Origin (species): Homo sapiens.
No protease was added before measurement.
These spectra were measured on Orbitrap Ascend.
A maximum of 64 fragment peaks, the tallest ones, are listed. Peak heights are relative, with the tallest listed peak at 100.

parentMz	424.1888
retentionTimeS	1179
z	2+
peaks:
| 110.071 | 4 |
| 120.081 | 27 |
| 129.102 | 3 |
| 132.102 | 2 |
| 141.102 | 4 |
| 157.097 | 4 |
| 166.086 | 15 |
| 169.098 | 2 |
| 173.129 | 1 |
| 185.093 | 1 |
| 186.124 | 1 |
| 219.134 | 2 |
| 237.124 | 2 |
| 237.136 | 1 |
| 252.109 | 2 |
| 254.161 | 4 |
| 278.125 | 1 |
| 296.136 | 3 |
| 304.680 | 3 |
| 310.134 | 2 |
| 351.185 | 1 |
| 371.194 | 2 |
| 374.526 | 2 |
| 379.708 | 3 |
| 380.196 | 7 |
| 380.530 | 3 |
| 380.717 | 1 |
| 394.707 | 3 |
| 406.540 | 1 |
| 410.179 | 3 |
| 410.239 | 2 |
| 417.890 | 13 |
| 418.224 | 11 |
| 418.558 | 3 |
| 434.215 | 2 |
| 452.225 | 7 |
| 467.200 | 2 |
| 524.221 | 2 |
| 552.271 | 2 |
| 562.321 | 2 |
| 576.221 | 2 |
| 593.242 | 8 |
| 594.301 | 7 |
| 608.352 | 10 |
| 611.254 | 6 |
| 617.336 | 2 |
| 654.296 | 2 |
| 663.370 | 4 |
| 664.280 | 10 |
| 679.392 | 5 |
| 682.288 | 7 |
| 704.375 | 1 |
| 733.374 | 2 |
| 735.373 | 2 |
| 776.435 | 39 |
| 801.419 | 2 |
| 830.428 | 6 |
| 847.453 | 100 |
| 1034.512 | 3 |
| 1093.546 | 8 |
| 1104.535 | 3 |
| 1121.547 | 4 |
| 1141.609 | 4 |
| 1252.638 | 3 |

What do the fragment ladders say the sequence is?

The precursor at m/z 424.1888 with charge 2+ has a neutral mass of 846.363 Da.

The b series goes from the N-terminus, and its starting value is a proton (1.007):
b(n) 296.136: +295.129 = a gap (residues unknown)
b(n) 410.179: +114.043 = N
b(n) 467.200: +57.021 = G
b(n) 524.221: +57.021 = G
b(n) 611.254: +87.033 = S
b(n) 682.288: +71.034 = A
From the last b ion to the whole peptide (MH+ - H2O): 147.07 = F

Sequence with mass gaps: [295.129]NGGSAF.

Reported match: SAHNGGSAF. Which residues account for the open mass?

- SAH: calculated 295.128, observed 295.129
Whole peptide: calculated 846.362 Da, measured 846.363.

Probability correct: 99%
What each peak is: {"immonium H": 110.071, "immonium F": 120.081, "y1": 166.086, "y2": 237.124, "b3-H2O": 278.125, "b3": 296.136, "b4": 410.179, "b5": 467.200, "b6": 524.221, "b7-H2O": 593.242, "b7": 611.254, "a8": 654.296, "b8-H2O": 664.280, "b8": 682.288}